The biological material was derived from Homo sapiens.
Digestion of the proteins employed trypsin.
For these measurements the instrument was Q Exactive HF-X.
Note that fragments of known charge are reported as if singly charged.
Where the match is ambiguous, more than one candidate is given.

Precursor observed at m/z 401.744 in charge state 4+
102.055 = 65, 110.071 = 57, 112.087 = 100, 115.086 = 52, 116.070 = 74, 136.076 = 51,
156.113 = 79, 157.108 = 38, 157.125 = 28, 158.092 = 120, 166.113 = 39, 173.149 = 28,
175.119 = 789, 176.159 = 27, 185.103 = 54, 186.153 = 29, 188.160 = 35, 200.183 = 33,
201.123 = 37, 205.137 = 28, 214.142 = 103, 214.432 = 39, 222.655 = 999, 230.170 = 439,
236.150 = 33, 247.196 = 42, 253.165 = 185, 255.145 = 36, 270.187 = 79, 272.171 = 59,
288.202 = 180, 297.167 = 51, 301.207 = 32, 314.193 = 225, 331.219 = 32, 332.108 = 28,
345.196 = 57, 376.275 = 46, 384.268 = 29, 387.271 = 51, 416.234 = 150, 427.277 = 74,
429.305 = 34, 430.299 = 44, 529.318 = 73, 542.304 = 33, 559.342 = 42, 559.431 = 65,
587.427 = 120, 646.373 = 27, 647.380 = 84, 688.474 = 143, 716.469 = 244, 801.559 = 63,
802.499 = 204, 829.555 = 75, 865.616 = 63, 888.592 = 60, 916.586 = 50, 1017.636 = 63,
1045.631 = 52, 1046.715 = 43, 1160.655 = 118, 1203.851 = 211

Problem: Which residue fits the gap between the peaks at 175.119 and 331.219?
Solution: gap=156.100; residue=arginine (R); residue mass=156.101

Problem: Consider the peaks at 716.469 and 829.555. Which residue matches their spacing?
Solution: Measured gap 113.086 versus residue mass 113.084: a match to leucine or isoleucine (L/I).

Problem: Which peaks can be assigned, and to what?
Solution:
* 102.055 = immonium E
* 112.087 = immonium R-NH3
* 157.108 = y1-H2O
* 158.092 = y1-NH3
* 166.113 = y2++
* 175.119 = y1
* 201.123 = internal LS
* 214.142 = y3-NH3++
* 222.655 = y3++
* 230.170 = whole tag
* 314.193 = y2-NH3
* 331.219 = y2
* 332.108 = internal SED
* 427.277 = y3-NH3
* 542.304 = y4-NH3
* 559.431 = a1
* 587.427 = b1
* 688.474 = a2
* 716.469 = b2
* 801.559 = a3
* 829.555 = b3
* 888.592 = a4
* 916.586 = b4
* 1017.636 = a5
* 1045.631 = b5
* 1160.655 = b6

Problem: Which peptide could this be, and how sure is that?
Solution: [TMT6plex]-K[TMT6plex]ELSEDIRR (0.99)